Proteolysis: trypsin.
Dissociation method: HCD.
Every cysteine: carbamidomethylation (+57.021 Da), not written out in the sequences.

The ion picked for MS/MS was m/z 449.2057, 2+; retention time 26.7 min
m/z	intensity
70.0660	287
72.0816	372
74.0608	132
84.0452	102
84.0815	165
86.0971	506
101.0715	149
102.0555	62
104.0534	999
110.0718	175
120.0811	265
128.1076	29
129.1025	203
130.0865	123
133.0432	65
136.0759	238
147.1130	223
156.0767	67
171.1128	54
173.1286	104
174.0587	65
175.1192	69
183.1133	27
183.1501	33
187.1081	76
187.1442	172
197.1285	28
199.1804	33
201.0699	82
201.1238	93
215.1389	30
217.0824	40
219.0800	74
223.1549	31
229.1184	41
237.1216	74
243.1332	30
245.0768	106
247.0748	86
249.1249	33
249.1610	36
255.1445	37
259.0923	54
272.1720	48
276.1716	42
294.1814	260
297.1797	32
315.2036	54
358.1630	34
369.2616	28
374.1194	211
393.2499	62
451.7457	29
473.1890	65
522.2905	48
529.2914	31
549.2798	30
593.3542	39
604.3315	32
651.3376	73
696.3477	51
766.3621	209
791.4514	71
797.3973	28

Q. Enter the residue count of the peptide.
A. The peptide is 7 residues long.

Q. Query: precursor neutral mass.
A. The expression (m/z − 1.00728) × 2 evaluates to 896.397 Da.

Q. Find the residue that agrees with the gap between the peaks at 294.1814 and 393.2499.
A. A gap of 99.0685 fits valine (V), residue mass 99.0684.

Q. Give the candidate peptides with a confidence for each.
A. MDEEVFK
Assignment confidence: 0.99
Other candidates: none

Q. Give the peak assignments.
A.
ion	m/z
imm. V	72.08
imm. E-H2O	84.05
imm. K-NH3	84.08
imm. E	102.06
imm. M	104.05
imm. F	120.08
y1-H2O	129.10
y1-NH3	130.09
y1	147.11
a2	219.08
b2	247.07
y2-H2O	276.17
y2	294.18
internal EEV	358.16
internal DEE	374.12
y3	393.25
internal DEEV	473.19
y4	522.29
y5	651.34
y6	766.36

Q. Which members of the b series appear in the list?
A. b2.

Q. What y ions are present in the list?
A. y1, y2, y3, y4, y5 and y6.